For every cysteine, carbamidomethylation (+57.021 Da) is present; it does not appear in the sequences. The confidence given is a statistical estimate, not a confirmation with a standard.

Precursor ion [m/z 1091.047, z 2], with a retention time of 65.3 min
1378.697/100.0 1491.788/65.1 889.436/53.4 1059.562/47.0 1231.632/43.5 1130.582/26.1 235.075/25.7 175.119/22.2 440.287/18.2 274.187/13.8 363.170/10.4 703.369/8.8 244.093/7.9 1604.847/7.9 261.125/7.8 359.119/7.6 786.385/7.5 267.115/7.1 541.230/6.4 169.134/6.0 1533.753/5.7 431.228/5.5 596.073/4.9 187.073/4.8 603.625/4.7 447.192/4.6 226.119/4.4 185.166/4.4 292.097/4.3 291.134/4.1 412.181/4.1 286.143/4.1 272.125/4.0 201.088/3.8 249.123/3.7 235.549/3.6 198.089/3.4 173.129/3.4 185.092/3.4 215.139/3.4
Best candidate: M[Oxidation]SGVDAIIFTAGIGENSVEVR
Confidence in the match: secure, 99%
Other candidates: none found
Elemental formula: C93H153N25O33S; Cleavages seen: 11 of 20; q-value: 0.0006; Observed mass: 2180.079 Da; Order not fixed by the main ion series: M1-S2, V4-A6, A11-I13, G14-E15, N16-E19
Peak labels:
ion	m/z
y(1) +R	175.119
y(2) +V	274.187
y(6)	703.369
y(8) +GE	889.436
y(11) +AGI	1130.582
y(12) +T	1231.632
y(13) +F	1378.697
y(14) +I	1491.788
y(15) +I	1604.847
b(2) +M[Oxidation]S	235.075
b(3) +G	292.097
internal-DA	187.073
internal-EN	244.093
internal-FT	249.123
internal-GVD	272.125
internal-VDA	286.143

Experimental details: Conditions of this sample: organism: Bacillus sp. enzyme=trypsin.